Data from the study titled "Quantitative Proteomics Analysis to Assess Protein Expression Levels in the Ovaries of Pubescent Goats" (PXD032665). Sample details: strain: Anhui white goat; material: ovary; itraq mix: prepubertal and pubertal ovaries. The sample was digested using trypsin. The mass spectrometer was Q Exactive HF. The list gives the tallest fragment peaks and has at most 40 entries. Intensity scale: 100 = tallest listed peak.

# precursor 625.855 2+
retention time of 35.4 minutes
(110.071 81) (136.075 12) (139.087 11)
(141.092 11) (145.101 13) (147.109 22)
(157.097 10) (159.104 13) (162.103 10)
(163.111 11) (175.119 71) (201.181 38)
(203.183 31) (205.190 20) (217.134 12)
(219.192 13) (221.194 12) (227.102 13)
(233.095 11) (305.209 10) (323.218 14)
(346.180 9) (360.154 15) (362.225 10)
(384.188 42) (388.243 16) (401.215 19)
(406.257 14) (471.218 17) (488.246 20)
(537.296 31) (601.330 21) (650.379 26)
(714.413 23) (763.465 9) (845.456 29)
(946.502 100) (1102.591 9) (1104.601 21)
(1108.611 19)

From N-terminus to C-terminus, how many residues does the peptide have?
It has 8 residues.

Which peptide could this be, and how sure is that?
1. [iTRAQ8plex]-TMIISPER: very strong

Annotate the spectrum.
175.119  y1
384.188  y3-NH3
401.215  y3
406.257  b1
471.218  y4-NH3
488.246  y4
537.296  b2
601.330  y5
650.379  b3
714.413  y6
763.465  b4
845.456  y7

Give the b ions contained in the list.
b1, b2, b3 and b4.

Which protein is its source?
Splicing factor 3B subunit 1 (SF3B1, A0A452EPL1), residues 125 to 132.

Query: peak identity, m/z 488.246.
m/z 488.246 is identified as y4, representing the last 4 residues (SPER), charge 1+.

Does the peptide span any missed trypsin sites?
Zero.